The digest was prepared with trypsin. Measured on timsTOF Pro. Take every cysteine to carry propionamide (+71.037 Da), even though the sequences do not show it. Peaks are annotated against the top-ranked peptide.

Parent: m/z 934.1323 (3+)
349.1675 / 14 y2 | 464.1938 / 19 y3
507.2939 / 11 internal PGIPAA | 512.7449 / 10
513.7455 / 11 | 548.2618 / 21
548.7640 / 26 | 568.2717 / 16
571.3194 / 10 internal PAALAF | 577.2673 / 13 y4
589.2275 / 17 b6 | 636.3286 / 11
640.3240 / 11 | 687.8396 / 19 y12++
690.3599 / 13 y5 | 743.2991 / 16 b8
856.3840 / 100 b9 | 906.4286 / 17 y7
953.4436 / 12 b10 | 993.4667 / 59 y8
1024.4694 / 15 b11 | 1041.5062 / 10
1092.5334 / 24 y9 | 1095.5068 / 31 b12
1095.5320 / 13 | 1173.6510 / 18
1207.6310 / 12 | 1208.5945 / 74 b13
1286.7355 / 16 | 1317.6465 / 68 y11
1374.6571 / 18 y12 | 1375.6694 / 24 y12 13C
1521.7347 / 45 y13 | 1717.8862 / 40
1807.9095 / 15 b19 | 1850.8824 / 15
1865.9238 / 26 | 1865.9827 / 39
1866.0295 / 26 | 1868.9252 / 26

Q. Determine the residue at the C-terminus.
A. It is arginine (R).

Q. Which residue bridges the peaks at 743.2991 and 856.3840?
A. The peaks are 113.0849 apart, matching leucine or isoleucine (L/I) with residue mass 113.0841.

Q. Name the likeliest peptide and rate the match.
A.
1) M(+15.99)PGTDAPGIPAALAFGPQVSDTLLDCR	0.99